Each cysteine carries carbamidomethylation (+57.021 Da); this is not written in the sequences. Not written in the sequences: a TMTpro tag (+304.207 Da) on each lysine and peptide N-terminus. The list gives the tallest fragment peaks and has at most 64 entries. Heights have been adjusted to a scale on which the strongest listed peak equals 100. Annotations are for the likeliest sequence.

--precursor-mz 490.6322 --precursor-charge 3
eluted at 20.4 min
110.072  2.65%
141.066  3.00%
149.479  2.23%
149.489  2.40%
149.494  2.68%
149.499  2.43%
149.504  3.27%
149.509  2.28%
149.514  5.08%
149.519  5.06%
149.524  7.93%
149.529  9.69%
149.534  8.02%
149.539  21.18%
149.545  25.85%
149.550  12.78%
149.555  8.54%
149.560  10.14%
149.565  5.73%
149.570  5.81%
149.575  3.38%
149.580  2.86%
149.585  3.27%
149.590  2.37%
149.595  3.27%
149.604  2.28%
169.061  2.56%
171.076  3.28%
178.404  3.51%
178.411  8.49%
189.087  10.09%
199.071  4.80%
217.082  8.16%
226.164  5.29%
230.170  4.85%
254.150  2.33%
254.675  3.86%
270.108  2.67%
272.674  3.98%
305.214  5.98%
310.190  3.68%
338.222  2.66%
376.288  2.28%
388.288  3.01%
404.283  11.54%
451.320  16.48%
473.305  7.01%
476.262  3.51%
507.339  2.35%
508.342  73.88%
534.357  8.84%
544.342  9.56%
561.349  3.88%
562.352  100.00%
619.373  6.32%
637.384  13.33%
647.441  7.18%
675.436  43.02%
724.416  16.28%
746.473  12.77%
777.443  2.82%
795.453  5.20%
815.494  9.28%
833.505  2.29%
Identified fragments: int SE-CO (189.09), int SE-H2O (199.07), int SE (217.08), y1++ (226.16), y2++ (254.68), intact tag (305.21), y3-H2O++ (310.19), a1+ (376.29), b1+ (404.28), y1+ (451.32), b2-H2O+ (473.31), y2+ (508.34), a3+ (534.36), b3-H2O+ (544.34), b3+ (562.35), y3-H2O+ (619.37), y3+ (637.38), a4+ (647.44), b4+ (675.44), y4+ (724.42), b5+ (746.47), y5-H2O+ (777.44), y5+ (795.45), b6-H2O+ (815.49), b6+ (833.51)
Best match: VSAIASEGK
Assignment confidence: firm
Modifications: only the fixed ones
Elemental formula: C52[13C]14H114N12[15N]4O20
Calculated monoisotopic mass: 1468.8746 Da
Share of listed intensity explained: 65%
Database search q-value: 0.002
Protein match: Negative elongation factor B (NELFB, Q8WX92)
Location: 77-85
Species: Homo sapiens
Observed mass: 1468.875 Da
Stretches of unproven order: S2-A3

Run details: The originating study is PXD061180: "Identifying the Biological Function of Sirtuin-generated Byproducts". The sample originates from Homo sapiens. The sample: strain: HCT116; material: cell lysate; extract: soluble fraction after 48-58 °C heat gradient; multiplexed treatments: water control, O-acetyl-ADP-ribose, ADP-ribose, nicotinamide, NAD, AMP (1 mM each). Protease used: trypsin. MS instrument: Orbitrap Fusion Lumos | fragmentation: HCD.